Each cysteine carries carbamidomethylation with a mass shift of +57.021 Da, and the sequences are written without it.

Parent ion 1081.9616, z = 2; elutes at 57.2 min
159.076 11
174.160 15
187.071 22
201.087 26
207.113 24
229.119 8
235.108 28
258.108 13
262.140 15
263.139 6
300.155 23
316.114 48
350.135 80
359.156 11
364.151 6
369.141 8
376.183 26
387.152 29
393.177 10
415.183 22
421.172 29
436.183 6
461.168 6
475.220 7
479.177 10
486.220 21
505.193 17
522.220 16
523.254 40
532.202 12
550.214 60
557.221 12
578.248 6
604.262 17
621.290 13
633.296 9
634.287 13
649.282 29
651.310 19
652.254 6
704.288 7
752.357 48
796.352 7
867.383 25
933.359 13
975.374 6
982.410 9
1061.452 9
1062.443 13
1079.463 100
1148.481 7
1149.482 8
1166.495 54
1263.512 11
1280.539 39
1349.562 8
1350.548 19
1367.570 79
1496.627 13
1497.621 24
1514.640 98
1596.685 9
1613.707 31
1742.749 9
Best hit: YADAEVFSNSPDDTQFNDK
Confidence: 99%
Formula: C93H131N23O37 | Monoisotopic mass: 2161.9076 Da | Error: +0.5 ppm | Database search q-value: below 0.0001 | Protein: Phosphotransferase (EHI_098290, A0A8U0WP42) | Residues: 296-314 | Neutral mass: 2161.909 Da | Order taken from the database: Y1-A2, D18-K19
Peak labels:
y9+	1079.46
y13+	1514.64
b3+	350.14
y12+	1367.57
b5+	550.21
y10+	1166.50
y6+	752.36
DAE internal	316.11
y4+	523.25
y11+	1280.54
y14+	1613.71
ADAE internal	387.15
b4+	421.17
b6+	649.28
b2+	235.11
y3+	376.18
AE internal	201.09
y7+	867.38
y13-NH3+	1497.62
a2+	207.11
AEV internal	300.16
AD internal	187.07
DAEV internal	415.18
y12-NH3+	1350.55
y5+	651.31
a5+	522.22
y2+	262.14
ADA internal	258.11
a6+	621.29
y5-NH3+	634.29
y13-H2O+	1496.63
y9-NH3+	1062.44
b5-H2O+	532.20
PDDTQ internal	557.22
y11-NH3+	1263.51
y3-NH3+	359.16
AD-CO internal	159.08
a4+	393.18
y15+	1742.75
y14-NH3+	1596.69
y5-H2O+	633.30
y8+	982.41
y9-H2O+	1061.45
y10-H2O+ 13C	1149.48
EV internal	229.12
y12-H2O+	1349.56
y10-H2O+	1148.48
PDDTQF internal	704.29
b7+	796.35
FSNS internal	436.18

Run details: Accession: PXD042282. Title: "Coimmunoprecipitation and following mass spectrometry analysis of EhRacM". The sample was taken from Entamoeba histolytica HM-1:IMSS. Sample details: strain: HM-1:IMSS; material: trophozoites; genotype: HA-EhRacM overexpression; treatment: DSP crosslinking; medium: BIS medium; extract: anti-HA co-immunoprecipitation eluate. Digestion protease: trypsin. Recorded on Orbitrap Fusion Lumos.